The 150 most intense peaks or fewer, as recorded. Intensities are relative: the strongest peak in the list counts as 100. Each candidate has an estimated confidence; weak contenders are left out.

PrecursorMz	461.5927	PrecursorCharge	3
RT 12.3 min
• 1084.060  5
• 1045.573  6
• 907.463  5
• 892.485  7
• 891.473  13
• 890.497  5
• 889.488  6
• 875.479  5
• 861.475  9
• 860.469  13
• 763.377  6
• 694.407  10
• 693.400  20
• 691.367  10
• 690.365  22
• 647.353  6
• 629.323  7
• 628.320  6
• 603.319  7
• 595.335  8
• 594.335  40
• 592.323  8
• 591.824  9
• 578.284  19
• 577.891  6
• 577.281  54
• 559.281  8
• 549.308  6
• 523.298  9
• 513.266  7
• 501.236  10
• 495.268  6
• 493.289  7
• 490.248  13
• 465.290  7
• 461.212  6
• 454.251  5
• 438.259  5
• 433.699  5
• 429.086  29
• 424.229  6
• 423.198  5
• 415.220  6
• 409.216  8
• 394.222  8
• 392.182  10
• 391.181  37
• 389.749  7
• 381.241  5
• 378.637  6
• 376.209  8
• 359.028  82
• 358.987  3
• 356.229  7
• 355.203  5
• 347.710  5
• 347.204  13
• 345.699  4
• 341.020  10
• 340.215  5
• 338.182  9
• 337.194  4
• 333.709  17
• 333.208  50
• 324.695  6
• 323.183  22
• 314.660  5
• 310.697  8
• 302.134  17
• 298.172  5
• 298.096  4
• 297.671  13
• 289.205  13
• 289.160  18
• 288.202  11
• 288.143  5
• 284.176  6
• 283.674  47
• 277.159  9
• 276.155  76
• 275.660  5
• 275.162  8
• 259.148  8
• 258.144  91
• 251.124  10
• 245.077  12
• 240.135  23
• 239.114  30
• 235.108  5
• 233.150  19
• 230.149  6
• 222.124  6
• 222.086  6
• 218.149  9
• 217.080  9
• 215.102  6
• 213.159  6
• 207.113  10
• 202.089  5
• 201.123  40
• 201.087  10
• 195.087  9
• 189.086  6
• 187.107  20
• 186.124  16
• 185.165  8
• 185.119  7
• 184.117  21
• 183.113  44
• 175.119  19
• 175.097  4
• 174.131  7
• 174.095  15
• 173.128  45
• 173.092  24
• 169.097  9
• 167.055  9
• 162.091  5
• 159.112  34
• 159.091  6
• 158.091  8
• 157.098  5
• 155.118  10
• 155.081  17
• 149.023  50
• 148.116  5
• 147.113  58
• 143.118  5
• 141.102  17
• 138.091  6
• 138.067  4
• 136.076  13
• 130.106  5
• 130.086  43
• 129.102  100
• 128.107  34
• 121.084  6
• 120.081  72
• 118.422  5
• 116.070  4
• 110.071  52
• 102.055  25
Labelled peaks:
| m/z | ion |
|---|---|
| 147.11 | y1 +K |
| 276.16 | y2 +E |
| 391.18 | y3 +D |
| 490.25 | y4 +V |
| 577.28 | y5 +S |
| 690.37 | y6 +L |
| 860.47 | y8 +AV |
| 591.82 | y10²⁺ +HK[Carbamidomethyl] |
| 201.12 | b2 +VT |
| 338.18 | b3 +H |
| 523.30 | b4 +K[Carbamidomethyl] |
| 594.34 | b5 +A |
| 297.67 | b5²⁺ |
| 693.40 | b6 +V |
| 347.20 | b6²⁺ |
| 129.10 | y1-H2O |
| 130.09 | y1-NH3 |
| 258.14 | y2-H2O |
| 183.11 | b2-H2O |
| 289.16 | b5-NH3²⁺ |
| 438.26 | b8-H2O²⁺ |
| 173.13 | a2 |
| 302.13 | internal SVD |
| 356.23 | internal K[Carbamidomethyl]AV |
| 394.22 | internal HK[Carbamidomethyl]A |
| 415.22 | internal LSVD |
| 424.23 | internal THK[Carbamidomethyl] |
| 493.29 | internal HK[Carbamidomethyl]AV |
| 495.27 | internal THK[Carbamidomethyl]A |
| 102.06 | E immonium |
| 110.07 | H immonium |
| 130.11 | y1-H2O M+1 |
| 148.12 | y1 M+1 |
| 174.13 | a2 M+1 |
| 259.15 | y2-H2O M+1 |
| 277.16 | y2 M+1 |
| 298.17 | b5²⁺ M+1 |
| 392.18 | y3 M+1 |
| 578.28 | y5 M+1 |
| 592.32 | y10²⁺ M+1 |
| 595.34 | b5 M+1 |
| 691.37 | y6 M+1 |
| 694.41 | b6 M+1 |
| 861.48 | y8 M+1 |
Interpretation: VTHK[Carbamidomethyl]AVLSVDEK
Chance of being right: 80%
Close rivals: VTH[Carbamidomethyl]KAVLSVDEK (5%)
The peaks do not settle the modification site.
Source protein: Alpha-1-antitrypsin homolog (LOC106608112, A0A1S3SAE4) | Protein's organism: Salmo salar

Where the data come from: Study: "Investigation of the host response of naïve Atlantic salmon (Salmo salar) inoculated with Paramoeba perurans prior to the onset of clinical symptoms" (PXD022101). Origin (species): Salmo salar. Sample conditions: material: blood serum. Cleavage enzyme: trypsin. The instrument was Q Exactive, and the fragmentation method was HCD.